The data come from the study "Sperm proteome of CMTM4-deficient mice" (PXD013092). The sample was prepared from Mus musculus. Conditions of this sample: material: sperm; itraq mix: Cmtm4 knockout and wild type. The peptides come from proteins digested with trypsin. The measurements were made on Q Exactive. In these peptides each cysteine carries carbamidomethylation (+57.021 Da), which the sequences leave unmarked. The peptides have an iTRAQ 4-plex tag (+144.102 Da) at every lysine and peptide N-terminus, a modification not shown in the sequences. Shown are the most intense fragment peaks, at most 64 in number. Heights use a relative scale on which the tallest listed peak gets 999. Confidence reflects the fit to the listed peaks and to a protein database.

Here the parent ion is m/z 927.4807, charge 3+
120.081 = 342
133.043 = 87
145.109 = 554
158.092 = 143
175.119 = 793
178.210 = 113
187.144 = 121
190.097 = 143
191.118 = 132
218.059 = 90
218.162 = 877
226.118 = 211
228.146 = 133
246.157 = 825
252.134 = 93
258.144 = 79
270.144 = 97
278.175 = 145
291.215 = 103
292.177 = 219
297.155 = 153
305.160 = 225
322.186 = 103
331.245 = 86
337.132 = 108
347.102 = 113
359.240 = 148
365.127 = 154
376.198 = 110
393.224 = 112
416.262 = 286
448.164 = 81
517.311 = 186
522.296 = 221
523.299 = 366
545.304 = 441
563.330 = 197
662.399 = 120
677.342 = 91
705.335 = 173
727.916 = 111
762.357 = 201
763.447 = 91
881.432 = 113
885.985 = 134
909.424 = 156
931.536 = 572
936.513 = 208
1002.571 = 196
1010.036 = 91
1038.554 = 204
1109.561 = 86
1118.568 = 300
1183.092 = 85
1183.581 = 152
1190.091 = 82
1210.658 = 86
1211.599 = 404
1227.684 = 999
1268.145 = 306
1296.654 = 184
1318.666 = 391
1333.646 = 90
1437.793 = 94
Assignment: TLGECGFTSQTARPQAPATVGLAFR - almost certain, 99%
PTMs: only the fixed ones; Theoretical neutral mass: 2779.4197 Da; Share of listed intensity explained: 81%; Bond coverage: 18 of 24; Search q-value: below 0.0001; Protein match: Elongin-B (Elob, P62869); Location: 56-80; Protein's organism: Mus musculus
What each peak is: 120.081 (F immonium), 133.043 (C(cam) immonium), 145.109 (whole tag), 158.092 (y1-NH3), 175.119 (y1), 218.059 (int CG), 218.162 (a1), 226.118 (int PQ), 228.146 (int AR), 246.157 (b1), 252.134 (int PAT-H2O), 258.144 (int TVG), 270.144 (int PAT), 297.155 (int PQA), 305.160 (y2-NH3), 322.186 (y2), 331.245 (a2), 347.102 (int GEC), 359.240 (b2), 365.127 (int CGF), 376.198 (y3-NH3), 393.224 (y3), 416.262 (b3), 517.311 (a4), 545.304 (b4), 563.330 (y5), 662.399 (y6), 677.342 (a5), 705.335 (b5), 727.916 (y14 2+), 762.357 (b6), 763.447 (y7), 881.432 (a7), 885.985 (y17 2+), 909.424 (b7), 931.536 (y9), 936.513 (y18 2+), 1002.571 (y10), 1010.036 (y19 2+), 1038.554 (y20 2+), 1109.561 (b20 2+), 1118.568 (y21 2+), 1183.092 (y22 2+), 1210.658 (y12-NH3), 1211.599 (y23 2+), 1227.684 (y12), 1268.145 (y24 2+), 1437.793 (y14-NH3)